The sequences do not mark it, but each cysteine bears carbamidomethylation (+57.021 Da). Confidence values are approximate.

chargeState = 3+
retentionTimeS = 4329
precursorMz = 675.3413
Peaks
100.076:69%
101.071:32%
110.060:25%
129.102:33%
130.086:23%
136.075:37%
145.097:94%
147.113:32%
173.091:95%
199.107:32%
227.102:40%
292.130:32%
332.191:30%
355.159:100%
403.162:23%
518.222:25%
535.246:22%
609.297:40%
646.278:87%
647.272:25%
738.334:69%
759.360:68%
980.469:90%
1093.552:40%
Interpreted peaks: y1 (147.113); y3 (332.191); y5 (609.297); y6 (738.334); y7 (980.469); y8 (1093.552); b2 (173.091); y1-H2O (129.102); y1-NH3 (130.086); a2 (145.097); int. TP (199.107); int. PE (227.102); int. QY (292.130); int. PEQ (355.159); int. PEQY (518.222); int. PEQYQ (646.278); int. PEQYQI (759.360); Q immonium (101.071); Y immonium (136.075)
Peptide call: ATPEQYQILK(+114.04)ENYGQK
Confidence: probable, 90%
Could also be: none
Molecular formula: C89H138N24O30
Precursor error: +0.5 ppm
Share of listed intensity explained: 86%
Bonds covered: 7 of 15
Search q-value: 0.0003
Protein match: Farnesyl pyrophosphate synthase (FDPS, P14324)
Species: Homo sapiens
Precursor neutral mass: 2023.002 Da

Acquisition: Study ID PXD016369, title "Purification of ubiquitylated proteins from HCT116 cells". Material from Homo sapiens was analysed. Recorded for this sample: strain: HCT116; material: cells; health: colon carcinoma; treatment: untreated; dose: 0 M; time: 0 min; extract: di-Gly peptide enrichment of TUBE-captured ubiquitylated proteins. The proteins underwent trypsin digestion. What were the spectra measured on? Q Exactive.